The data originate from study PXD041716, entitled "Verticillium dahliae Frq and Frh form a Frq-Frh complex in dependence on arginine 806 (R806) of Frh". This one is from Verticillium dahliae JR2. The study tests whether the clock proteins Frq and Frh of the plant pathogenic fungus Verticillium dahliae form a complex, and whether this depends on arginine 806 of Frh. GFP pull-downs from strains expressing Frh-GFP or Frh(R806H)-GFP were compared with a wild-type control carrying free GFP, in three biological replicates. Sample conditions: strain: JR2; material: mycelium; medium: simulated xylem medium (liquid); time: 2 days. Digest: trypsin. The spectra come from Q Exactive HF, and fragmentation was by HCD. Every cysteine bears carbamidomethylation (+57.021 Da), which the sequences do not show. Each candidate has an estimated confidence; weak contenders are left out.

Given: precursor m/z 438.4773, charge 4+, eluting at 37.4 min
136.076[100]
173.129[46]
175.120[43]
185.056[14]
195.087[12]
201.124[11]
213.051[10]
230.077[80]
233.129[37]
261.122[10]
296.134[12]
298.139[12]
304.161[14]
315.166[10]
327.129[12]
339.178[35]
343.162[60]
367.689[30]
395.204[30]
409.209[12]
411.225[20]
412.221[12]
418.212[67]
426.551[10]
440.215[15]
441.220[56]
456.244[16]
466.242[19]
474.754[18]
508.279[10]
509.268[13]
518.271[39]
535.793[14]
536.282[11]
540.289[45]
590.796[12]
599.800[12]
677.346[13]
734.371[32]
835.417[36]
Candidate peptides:
1. DNLIPYSLTGHVHER: 0.99
Mods: none; Elemental formula: C77H119N23O24; Intensity explained: 88%; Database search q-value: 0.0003; Protein match: Semialdehyde dehydrogenase NAD-binding domain-containing protein (BJF96_g8554, A0A2J8DS26); Protein positions: 275-289; Order taken from the database: D1-N2
Annotation:
136.076[100] immonium Y
173.129[46] SL-CO internal
175.120[43] y1
185.056[14] n/a
195.087[12] GH internal
201.124[11] SL internal
213.051[10] b2-NH3
230.077[80] b2
233.129[37] PY-CO internal
261.122[10] PY internal
296.134[12] TGH internal
298.139[12] n/a
304.161[14] y2
315.166[10] a3
327.129[12] n/a
339.178[35] y5 2+
343.162[60] b3
367.689[30] y6 2+
395.204[30] TGHV internal
409.209[12] y7-H2O 2+
411.225[20] n/a
412.221[12] n/a
418.212[67] y7 2+
426.551[10] n/a
440.215[15] n/a
441.220[56] y3
456.244[16] b4
466.242[19] y8-NH3 2+
474.754[18] y8 2+
508.279[10] n/a
509.268[13] y9-H2O 2+
518.271[39] y9 2+
535.793[14] n/a
536.282[11] n/a
540.289[45] y4
590.796[12] y10-H2O 2+
599.800[12] y10 2+
677.346[13] y5
734.371[32] y6
835.417[36] y7